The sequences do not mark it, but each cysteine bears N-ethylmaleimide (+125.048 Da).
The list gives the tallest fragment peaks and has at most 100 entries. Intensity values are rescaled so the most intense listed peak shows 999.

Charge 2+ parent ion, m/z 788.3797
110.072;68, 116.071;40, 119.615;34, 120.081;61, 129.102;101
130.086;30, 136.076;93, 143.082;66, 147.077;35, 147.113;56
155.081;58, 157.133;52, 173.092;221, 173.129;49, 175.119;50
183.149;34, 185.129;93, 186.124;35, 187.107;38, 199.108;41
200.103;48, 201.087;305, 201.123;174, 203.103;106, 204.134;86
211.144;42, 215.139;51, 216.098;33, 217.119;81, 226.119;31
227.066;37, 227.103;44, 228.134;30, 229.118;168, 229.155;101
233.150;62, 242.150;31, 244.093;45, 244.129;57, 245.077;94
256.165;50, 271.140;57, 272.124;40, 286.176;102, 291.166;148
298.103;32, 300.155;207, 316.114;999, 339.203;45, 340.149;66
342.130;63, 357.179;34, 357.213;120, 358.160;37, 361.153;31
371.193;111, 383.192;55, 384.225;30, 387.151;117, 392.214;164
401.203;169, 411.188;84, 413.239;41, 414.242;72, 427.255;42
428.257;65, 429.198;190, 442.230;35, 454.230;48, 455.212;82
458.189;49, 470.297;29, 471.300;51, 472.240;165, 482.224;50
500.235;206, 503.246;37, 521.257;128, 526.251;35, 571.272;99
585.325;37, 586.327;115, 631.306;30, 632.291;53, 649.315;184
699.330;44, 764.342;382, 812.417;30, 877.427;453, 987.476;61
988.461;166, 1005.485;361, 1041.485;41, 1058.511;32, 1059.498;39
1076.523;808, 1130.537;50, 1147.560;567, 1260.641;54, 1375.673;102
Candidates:
1. AEDLAAQLDQETSGK (confidence 0.99)
PTMs: none
Chemical formula: C64H106N18O28
Mass error: +1.6 ppm
Bonds covered: 13 of 14
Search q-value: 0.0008
Protein: Myosin-4 (unc-54, P02566)
Measured neutral mass: 1574.745 Da
Peptide ends: one end was not made by the enzyme
Ion assignments:
- 129.102: y1-H2O
- 130.086: y1-NH3
- 143.082: internal AA
- 147.113: y1
- 157.133: internal LA-CO
- 173.092: a2
- 185.129: internal LA
- 186.124: y2-H2O
- 187.107: y2-NH3
- 200.103: internal AQ
- 201.087: b2
- 201.123: internal DL-CO
- 204.134: y2
- 216.098: internal DQ-CO
- 227.066: internal ED-H2O
- 229.118: internal DL
- 242.150: internal QL
- 244.093: internal DQ
- 245.077: internal ED
- 256.165: internal LAA
- 271.140: internal AAQ
- 291.166: y3
- 298.103: b3-H2O
- 300.155: internal DLA
- 316.114: b3
- 340.149: internal EDL-H2O
- 357.179: internal QLD
- 358.160: internal EDL
- 371.193: internal DLAA
- 384.225: internal LAAQ
- 392.214: y4
- 401.203: a4
- 411.188: b4-H2O
- 429.198: b4
- 472.240: a5
- 482.224: b5-H2O
- 500.235: b5
- 503.246: y9 2+
- 521.257: y5
- 571.272: b6
- 631.306: y6-H2O
- 632.291: y6-NH3
- 649.315: y6
- 699.330: b7
- 764.342: y7
- 812.417: b8
- 877.427: y8
- 987.476: y9-H2O
- 988.461: y9-NH3
- 1005.485: y9
- 1058.511: y10-H2O
- 1059.498: y10-NH3
- 1076.523: y10
- 1130.537: y11-NH3
- 1147.560: y11
- 1260.641: y12
- 1375.673: y13

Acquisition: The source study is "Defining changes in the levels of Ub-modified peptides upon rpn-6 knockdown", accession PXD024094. The sample was prepared from Caenorhabditis elegans. Sample conditions: material: whole worms; genotype: wild type; time: day 5 of adulthood; extract: diGly (K-ε-GG) peptide enrichment; treatment: vector RNAi (control). Cleavage enzyme: trypsin. Instrument used: Q Exactive HF. Fragmentation used: HCD.